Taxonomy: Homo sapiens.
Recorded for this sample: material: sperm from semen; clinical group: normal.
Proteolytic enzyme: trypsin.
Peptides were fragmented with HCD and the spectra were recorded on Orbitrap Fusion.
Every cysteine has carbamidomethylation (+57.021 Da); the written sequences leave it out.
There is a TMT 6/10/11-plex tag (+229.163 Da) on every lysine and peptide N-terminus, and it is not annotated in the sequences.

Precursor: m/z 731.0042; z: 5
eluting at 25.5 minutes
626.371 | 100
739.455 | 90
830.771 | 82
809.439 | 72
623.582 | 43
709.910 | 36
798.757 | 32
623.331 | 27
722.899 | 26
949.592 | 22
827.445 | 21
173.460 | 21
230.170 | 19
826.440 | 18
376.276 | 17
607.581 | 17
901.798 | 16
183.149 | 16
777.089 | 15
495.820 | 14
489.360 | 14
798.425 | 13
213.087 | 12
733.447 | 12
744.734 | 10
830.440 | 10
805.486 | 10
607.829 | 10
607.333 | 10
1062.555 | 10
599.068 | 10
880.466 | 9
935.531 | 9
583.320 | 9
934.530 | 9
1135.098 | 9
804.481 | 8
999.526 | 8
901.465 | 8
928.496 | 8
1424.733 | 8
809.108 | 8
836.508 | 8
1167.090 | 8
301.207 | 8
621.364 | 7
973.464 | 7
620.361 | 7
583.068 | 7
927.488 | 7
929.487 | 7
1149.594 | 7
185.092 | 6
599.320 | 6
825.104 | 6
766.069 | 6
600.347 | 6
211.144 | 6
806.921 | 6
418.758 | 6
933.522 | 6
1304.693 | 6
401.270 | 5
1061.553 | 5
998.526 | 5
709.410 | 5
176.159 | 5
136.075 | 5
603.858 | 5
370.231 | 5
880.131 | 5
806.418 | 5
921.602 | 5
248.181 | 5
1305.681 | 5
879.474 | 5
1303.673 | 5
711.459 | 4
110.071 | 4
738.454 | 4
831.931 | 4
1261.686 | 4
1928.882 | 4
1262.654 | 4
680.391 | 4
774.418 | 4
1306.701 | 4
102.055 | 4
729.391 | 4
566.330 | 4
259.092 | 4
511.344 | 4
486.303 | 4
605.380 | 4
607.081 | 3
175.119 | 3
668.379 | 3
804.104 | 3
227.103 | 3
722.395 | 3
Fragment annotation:
imm. E: 102.055
intact tag: 230.170
b1: 301.207
y1: 376.276
y4^2: 495.820
b3: 511.344
y6^2: 603.858
b4: 626.371
y7^2: 668.379
a5: 711.459
b5: 739.455
y13^3: 766.069
y9-CH4SO^2: 774.418
y14^3: 798.425
y14^3+i: 798.757
y9^2: 806.418
y9^2+i: 806.921
y15^3: 830.771
b6: 836.508
int(PPPKDD): 879.474
y17^3: 901.465
y17^3+i: 901.798
a7: 921.602
b7: 949.592
Proposed peptides:
#1 APLDIPIPDPPPKDDEM[+15.9949]ETDKQEK, 90%
Modified residues: oxidation on M17; Elemental formula: C150[13C]16H268N32[15N]4O52S; Calculated mass: 3649.9572 Da; Precursor error: +7.5 ppm; Intensity explained: 40%; Bonds covered: 14 of 23; Taxon: Homo sapiens; Residues the ladder does not order: P2-L3, P8-D9, P12-D15, E16-M17, T19-D20, K21-E23